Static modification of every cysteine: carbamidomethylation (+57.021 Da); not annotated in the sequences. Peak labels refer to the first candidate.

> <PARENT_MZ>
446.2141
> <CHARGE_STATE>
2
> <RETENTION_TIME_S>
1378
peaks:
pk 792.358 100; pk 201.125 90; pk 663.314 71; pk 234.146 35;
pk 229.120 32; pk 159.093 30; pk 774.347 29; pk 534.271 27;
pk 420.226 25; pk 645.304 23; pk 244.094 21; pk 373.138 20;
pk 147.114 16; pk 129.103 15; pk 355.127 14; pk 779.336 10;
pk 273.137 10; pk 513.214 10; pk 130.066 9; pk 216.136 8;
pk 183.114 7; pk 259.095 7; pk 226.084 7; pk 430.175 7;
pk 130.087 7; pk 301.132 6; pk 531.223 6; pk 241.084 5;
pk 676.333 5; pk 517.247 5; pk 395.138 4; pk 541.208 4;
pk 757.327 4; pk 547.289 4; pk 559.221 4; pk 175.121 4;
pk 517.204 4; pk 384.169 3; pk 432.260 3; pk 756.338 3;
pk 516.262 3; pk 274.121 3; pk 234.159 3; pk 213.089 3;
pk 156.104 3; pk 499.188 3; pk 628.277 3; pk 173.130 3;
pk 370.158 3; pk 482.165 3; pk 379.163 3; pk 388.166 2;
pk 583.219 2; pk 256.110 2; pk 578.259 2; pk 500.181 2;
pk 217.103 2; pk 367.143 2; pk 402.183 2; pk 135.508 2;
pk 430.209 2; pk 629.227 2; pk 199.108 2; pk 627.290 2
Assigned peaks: 147.114 (y1); 234.146 (y2); 420.226 (y3); 534.271 (y4); 663.314 (y5); 792.358 (y6); 229.120 (b2); 129.103 (y1-18); 130.087 (y1-17); 216.136 (y2-18); 516.262 (y4-18); 517.247 (y4-17); 645.304 (y5-18); 774.347 (y6-18); 388.166 (y6-17^2); 201.125 (a2); 226.084 (internal-EN-18); 241.084 (internal-EE-18); 244.094 (internal-EN); 256.110 (internal-WS-18); 259.095 (internal-EE); 273.137 (internal-NW-28); 274.121 (internal-WS); 301.132 (internal-NW); 355.127 (internal-EEN-18); 373.138 (internal-EEN); 430.175 (internal-ENW); 517.204 (internal-ENWS); 559.221 (internal-EENW); 159.093 (W immonium)
Ranked matches:
1. VEENWSK (0.99)
PTMs: none | Elemental formula: C39H58N10O14 | Precursor mass error: +0.3 ppm | Bonds covered: 6 of 6 | Measured neutral mass: 890.414 Da | Termini: one end was not made by the enzyme

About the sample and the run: Cleavage enzyme: trypsin. Instrument and fragmentation method: Orbitrap Exploris 480, HCD.